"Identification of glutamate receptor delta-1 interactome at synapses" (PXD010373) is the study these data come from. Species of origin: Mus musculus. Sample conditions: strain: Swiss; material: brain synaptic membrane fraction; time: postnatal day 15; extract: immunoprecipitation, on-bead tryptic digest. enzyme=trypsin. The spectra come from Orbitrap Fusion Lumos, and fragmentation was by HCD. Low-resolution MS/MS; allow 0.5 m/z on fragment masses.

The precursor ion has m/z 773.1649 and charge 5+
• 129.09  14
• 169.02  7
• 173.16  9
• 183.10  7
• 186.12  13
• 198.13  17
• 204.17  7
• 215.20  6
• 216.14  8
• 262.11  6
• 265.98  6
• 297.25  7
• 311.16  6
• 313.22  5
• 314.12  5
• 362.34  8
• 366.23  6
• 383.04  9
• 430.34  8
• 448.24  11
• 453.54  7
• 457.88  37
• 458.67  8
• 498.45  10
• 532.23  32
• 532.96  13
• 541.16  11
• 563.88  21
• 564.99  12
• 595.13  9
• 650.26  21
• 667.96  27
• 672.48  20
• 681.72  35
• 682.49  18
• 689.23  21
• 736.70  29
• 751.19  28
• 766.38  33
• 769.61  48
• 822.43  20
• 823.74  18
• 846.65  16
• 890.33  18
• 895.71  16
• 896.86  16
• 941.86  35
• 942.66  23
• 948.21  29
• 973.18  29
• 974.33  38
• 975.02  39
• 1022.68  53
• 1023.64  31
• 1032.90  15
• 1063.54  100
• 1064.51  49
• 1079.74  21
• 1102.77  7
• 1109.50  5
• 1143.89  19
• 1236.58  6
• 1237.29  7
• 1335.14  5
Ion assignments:
- y2, 262.11
- y3, 448.24
- y5, 650.26
- y6, 751.19
- y9, 1063.54
- y9++, 532.23
- b17++, 973.18
- b18++, 1022.68
- b20++, 1143.89
- y3-H2O, 430.34
- b8 or y8-H2O, 948.21
- p-H2O^5, 769.61
- y9 isotope, 1064.51
Possible identities:
#1 MPMHSHVQAPDAREEDIVLEGQQSLPSQTSDWSR, probability 90%
Calculated mass: 3860.7846 Da
Taxon: Mus musculus
Neutral mass: 3860.788 Da